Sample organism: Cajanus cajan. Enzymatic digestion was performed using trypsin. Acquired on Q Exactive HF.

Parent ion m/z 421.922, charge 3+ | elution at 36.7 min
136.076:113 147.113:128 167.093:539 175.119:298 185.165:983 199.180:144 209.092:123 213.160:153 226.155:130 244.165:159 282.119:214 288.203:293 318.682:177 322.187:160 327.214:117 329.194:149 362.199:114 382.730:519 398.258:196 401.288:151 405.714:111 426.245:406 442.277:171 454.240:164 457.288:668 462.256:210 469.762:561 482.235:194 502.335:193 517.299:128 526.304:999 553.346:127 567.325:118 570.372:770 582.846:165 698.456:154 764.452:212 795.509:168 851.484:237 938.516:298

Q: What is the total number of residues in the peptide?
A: The peptide is 11 residues long.

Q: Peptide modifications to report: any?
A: Yes. Modification entry: carbamidomethylation on H6.

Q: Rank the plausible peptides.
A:
* VILSSH(+57.02)LGRPK | probable

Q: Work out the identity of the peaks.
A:
| m/z | ion |
|---|---|
| 147.113 | y1 |
| 185.165 | a2 |
| 213.160 | b2 |
| 226.155 | y2-H2O |
| 244.165 | y2 |
| 282.119 | internal SH(+57.02) |
| 327.214 | internal LGR |
| 382.730 | y6(2+) |
| 426.245 | y7(2+) |
| 457.288 | y4 |
| 469.762 | y8(2+) |
| 482.235 | internal LSSH(+57.02) |
| 517.299 | y9-H2O(2+) |
| 526.304 | y9(2+) |
| 553.346 | y5-NH3 |
| 570.372 | y5 |
| 582.846 | y10(2+) |
| 764.452 | y6 |
| 851.484 | y7 |
| 938.516 | y8 |

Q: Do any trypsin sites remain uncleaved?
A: Missed cleavages: none.

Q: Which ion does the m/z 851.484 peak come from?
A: m/z 851.484 is identified as y7, representing the last 7 residues (SHLGRPK), charge 1+.